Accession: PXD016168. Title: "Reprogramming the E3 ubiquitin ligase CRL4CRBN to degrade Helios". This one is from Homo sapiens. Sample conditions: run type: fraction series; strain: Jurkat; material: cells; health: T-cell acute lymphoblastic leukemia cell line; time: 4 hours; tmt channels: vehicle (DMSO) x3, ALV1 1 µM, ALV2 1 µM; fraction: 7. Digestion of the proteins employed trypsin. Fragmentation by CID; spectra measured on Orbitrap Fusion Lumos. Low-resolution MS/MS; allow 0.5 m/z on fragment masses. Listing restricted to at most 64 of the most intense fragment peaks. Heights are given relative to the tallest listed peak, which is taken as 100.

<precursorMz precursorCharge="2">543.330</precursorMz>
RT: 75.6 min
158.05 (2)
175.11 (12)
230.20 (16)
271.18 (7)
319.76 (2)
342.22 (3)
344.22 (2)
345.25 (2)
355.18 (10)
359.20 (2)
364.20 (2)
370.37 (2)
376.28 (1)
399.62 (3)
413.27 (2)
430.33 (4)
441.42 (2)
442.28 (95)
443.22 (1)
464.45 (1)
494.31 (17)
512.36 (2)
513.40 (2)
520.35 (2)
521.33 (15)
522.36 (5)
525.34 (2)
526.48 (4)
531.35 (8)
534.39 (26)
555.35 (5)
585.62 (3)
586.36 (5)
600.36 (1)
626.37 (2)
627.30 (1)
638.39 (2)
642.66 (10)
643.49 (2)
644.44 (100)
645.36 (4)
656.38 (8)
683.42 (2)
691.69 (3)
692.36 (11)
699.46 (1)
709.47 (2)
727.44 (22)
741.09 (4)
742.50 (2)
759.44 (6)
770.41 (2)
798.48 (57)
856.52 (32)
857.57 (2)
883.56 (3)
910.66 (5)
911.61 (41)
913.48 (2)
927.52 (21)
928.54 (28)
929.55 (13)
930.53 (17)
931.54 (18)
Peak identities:
175.11 y1
359.20 y3
430.33 y4
531.35 y5
644.44 y6
759.44 y7
442.28 b2
555.35 b3
656.38 b4
727.44 b5
798.48 b6
911.61 b7
158.05 y1-NH3
271.18 y2-NH3
342.22 y3-NH3
513.40 y5-H2O
638.39 b4-H2O
709.47 b5-H2O
883.56 a7
534.39 precursor-H2O++
443.22 b2 13C
645.36 y6 13C
What it could be:
1) (+229.16)-PDLTAALR (0.90)
2) (+229.16)-DPSVLAVR (0.05)
Different peptides fit this precursor.
Formula: C45[13C]4H85N12[15N]O14
Monoisotopic mass: 1084.6443 Da
Explained intensity: 60%
Measured neutral mass: 1084.645 Da
Residues the ladder does not order: none